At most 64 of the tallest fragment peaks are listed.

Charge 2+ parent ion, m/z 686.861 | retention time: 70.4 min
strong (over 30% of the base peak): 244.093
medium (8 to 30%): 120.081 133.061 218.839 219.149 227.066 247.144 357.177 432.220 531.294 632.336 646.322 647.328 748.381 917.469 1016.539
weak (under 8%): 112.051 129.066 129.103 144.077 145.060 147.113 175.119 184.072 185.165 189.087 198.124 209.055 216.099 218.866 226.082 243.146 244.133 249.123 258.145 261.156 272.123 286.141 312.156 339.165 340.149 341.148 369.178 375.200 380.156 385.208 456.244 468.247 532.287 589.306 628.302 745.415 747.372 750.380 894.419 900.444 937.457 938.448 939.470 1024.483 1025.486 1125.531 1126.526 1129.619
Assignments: [(129.103, "y1-H2O"), (147.113, "y1"), (216.099, "a2"), (226.082, "b2-H2O"), (227.066, "b2-NH3"), (243.146, "y2-H2O"), (244.093, "b2"), (258.145, "int TVG"), (261.156, "y2"), (272.123, "int VD[Carbamidomethyl]"), (286.141, "int D[Carbamidomethyl]L"), (339.165, "b3-H2O"), (340.149, "b3-NH3"), (357.177, "b3"), (375.200, "y3"), (385.208, "int IVD[Carbamidomethyl]"), (432.220, "y4"), (456.244, "b4"), (531.294, "y5"), (632.336, "y6"), (745.415, "y7"), (900.444, "y8-NH3"), (917.469, "y8"), (1016.539, "y9"), (1129.619, "y10")]
Suggested sequence: DQIVD[Carbamidomethyl]LTVGNNK (prob. 0.90)
Mods: carbamidomethylation on D5 | Formula: C57H97N17O22 | Intensity explained: 57% | Bond coverage: 10 of 11 | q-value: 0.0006 | Source protein: Keratin, type I cytoskeletal 9 (KRT9, P35527) | Species: Homo sapiens | Measured neutral mass: 1371.707 Da | Order not fixed by the main ion series: D1-Q2

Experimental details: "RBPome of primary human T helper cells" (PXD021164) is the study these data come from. Origin (species): Homo sapiens. Recorded for this sample: material: CD4+ T helper cells (TH0 culture); treatment: no UV crosslinking; extract: oligo-dT RNA interactome capture eluate, RNase treated. The proteins had been digested by trypsin. For these measurements the instrument was Q Exactive HF and fragmentation was done by HCD.